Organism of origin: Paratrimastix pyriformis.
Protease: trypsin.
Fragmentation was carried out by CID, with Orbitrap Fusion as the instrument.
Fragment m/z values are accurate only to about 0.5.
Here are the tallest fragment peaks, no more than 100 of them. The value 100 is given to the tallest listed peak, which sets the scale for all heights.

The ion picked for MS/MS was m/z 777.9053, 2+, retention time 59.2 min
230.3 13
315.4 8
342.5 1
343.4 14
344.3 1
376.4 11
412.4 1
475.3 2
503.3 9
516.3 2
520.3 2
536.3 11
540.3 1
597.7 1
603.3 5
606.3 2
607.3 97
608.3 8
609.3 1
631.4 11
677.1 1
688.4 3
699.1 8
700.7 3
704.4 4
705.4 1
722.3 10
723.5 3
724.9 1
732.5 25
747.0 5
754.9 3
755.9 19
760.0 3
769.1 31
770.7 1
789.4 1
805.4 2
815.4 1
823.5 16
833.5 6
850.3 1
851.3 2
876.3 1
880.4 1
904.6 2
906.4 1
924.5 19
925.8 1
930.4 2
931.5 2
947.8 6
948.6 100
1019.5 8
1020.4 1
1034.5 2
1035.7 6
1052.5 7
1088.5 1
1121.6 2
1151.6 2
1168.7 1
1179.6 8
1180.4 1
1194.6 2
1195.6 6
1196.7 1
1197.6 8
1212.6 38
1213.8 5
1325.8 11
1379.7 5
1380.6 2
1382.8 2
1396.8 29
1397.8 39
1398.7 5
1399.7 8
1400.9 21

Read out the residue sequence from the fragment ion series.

The precursor sits at m/z 777.9053 with charge 2+, so the neutral mass is 1553.796 Da.

Reading from the C-terminal end, the y series starts at water plus a proton (19.018):
y1 376.4: +357.4 = K(+229.16)
y2 536.3: +159.9 = C(+57.02)
y3 607.3: +71.0 = A
y4 722.3: +115.0 = D
y5 823.5: +101.2 = T
y6 924.5: +101.0 = T
y7 1052.5: +128.0 = Q
y8 1212.6: +160.1 = C(+57.02)
From the final y ion to the whole peptide (MH+): 342.2 = L/I with the terminal +229.16

From a start of one proton (1.007), the b ions read from the N-terminal end:
b1 343.4: +342.4 = L/I with the terminal +229.16
b2 503.3: +159.9 = C(+57.02)
b3 631.4: +128.1 = Q
b4 732.5: +101.1 = T
b5 833.5: +101.0 = T
b6 948.6: +115.1 = D
b7 1019.5: +70.9 = A
b8 1179.6: +160.1 = C(+57.02)
MH+ less water exceeds the last b ion by 357.2, corresponding to K(+229.16)

The assignment is (tmt)-IC(cam)QTTDAC(cam)K(tmt), and calculation gives its mass as 1553.795 Da. Caveat: nothing in these steps tells L from I.

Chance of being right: 99%
Peak identities:
315.4	a1
343.4	b1
376.4	y1
475.3	a2
503.3	b2
536.3	y2
603.3	a3
607.3	y3
608.3	y3+i
631.4	b3
722.3	y4
723.5	y4+i
732.5	b4
769.1	precursor-H2O^2
823.5	y5
833.5	b5
924.5	y6
930.4	b6-H2O
948.6	b6
1019.5	b7
1020.4	b7+i
1034.5	y7-H2O
1035.7	y7-NH3
1052.5	y7
1151.6	a8
1179.6	b8
1180.4	b8+i
1195.6	y8-NH3
1196.7	y8-NH3+i
1212.6	y8
1213.8	y8+i